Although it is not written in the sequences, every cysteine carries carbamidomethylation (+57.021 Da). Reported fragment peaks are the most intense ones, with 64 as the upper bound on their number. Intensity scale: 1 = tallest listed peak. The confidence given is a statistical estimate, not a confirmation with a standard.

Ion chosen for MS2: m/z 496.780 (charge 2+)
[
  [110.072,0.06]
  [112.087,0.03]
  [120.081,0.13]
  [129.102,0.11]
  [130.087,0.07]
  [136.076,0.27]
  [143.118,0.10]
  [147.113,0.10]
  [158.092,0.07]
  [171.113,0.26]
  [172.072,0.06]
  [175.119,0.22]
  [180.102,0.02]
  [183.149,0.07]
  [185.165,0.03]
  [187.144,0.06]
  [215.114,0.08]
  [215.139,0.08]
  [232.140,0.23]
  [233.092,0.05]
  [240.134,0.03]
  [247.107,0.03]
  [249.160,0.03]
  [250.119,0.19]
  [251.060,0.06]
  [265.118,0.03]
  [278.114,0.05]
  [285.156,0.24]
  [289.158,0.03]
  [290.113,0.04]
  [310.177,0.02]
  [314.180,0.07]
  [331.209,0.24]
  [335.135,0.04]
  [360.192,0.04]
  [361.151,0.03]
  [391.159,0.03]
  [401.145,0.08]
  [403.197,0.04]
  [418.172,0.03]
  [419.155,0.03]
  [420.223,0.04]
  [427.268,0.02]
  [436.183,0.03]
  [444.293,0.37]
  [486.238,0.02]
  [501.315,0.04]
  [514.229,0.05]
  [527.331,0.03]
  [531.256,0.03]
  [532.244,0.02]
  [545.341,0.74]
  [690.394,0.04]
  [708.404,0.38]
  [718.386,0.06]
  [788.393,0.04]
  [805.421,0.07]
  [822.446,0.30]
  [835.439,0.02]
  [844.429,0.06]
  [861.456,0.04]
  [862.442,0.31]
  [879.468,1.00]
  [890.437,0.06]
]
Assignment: IGNYTLVGR [0.99]
Mods: none; Molecular formula: C44H73N13O13; Backbone bonds with an ion: 8 of 8; Precursor neutral mass: 991.545 Da; Order taken from the database: none
Ions assigned: 112.087 (imm. R-NH3), 136.076 (imm. Y), 143.118 (a(2)), 158.092 (y(1)-NH3), 171.113 (b(2)), 172.072 (internal-GN), 175.119 (y(1)), 187.144 (internal-TL-CO), 215.114 (y(2)-NH3), 215.139 (internal-TL), 232.140 (y(2)), 247.107 (internal-YT-H2O), 250.119 (internal-NY-CO), 265.118 (internal-YT), 278.114 (internal-NY), 285.156 (b(3)), 314.180 (y(3)-NH3), 331.209 (y(3)), 335.135 (internal-GNY), 427.268 (y(4)-NH3), 436.183 (internal-GNYT), 444.293 (y(4)), 527.331 (y(5)-H2O), 531.256 (b(5)-H2O), 532.244 (b(5)-NH3), 545.341 (y(5)), 690.394 (y(6)-H2O), 708.404 (y(6)), 805.421 (y(7)-NH3), 822.446 (y(7)), 861.456 (y(8)-H2O), 862.442 (y(8)-NH3), 879.468 (y(8))

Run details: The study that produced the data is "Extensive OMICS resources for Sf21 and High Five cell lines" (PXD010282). Organisms in this study: Spodoptera frugiperda and Trichoplusia ni. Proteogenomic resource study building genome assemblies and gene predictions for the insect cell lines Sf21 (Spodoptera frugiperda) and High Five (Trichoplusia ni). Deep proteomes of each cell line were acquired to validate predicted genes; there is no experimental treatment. Experimental condition: strain: Sf21; material: cells; extract: tryptic peptides, high pH reversed-phase prefractionated; method: MaxQuant Andromeda peak list, HCD FTMS. Peptides were generated by digestion with trypsin. Multiply charged fragments may be listed at their singly charged m/z, since the data were charge-deconvoluted.